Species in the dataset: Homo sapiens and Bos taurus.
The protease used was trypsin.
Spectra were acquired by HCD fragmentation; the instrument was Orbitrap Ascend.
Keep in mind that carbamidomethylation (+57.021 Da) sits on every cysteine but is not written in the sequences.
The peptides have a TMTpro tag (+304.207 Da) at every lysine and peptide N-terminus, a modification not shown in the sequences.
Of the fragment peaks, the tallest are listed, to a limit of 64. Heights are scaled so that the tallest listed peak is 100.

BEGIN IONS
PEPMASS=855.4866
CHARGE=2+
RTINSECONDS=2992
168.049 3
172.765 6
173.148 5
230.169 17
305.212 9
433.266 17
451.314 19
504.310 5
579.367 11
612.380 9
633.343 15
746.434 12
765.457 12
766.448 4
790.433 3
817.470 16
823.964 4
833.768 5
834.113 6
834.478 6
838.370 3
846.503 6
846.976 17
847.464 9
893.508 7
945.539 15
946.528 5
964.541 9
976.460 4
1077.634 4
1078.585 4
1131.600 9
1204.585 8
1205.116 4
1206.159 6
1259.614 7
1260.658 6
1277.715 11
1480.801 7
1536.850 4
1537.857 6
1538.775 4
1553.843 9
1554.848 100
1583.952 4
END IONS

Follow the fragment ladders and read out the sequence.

Precursor m/z 855.4866, charge 2+, neutral mass 1708.959 Da.

y series, C-terminal end first, starting from the mass of water plus a proton (19.018):
y1 451.314: +432.296 = K(+304.21)
y3 765.457: +314.143 = perhaps Q + W (order unknown)
y4 893.508: +128.051 = Q
y5 964.541: +71.033 = A
y6 1077.634: +113.093 = L/I
y8 1277.715: +200.081 = perhaps A + E (order unknown)
Step from the last y ion to MH+: 432.25 = Q with the terminal +304.21

Reading from the N-terminal end, the b series starts at a proton (1.007):
b1 433.266: +432.259 = Q with the terminal +304.21
b2 504.310: +71.044 = A
b3 633.343: +129.033 = E
b4 746.434: +113.091 = L/I
b5 817.470: +71.036 = A
b6 945.539: +128.069 = Q
b7 1131.600: +186.061 = W
From: last b ion; to: whole peptide (MH+ - H2O); difference: 560.36 = perhaps K(+304.21) + Q (order unknown)

Given the precursor mass, the b ion at 1131.600 and the y ion at 451.314 break bonds that are 128.06 apart: Q

With a calculated mass of 1708.976 Da, QAELAQWQK is the matched peptide. Telling L from I takes more than these masses.

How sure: firm, 99%
Fragment annotation: 305.212 cleaved tag, 433.266 b1, 451.314 y1, 504.310 b2, 633.343 b3, 746.434 b4, 765.457 y3, 817.470 b5, 846.503 p-H2O^2, 846.976 p-NH3^2, 893.508 y4, 945.539 b6, 964.541 y5, 1077.634 y6, 1131.600 b7, 1277.715 y8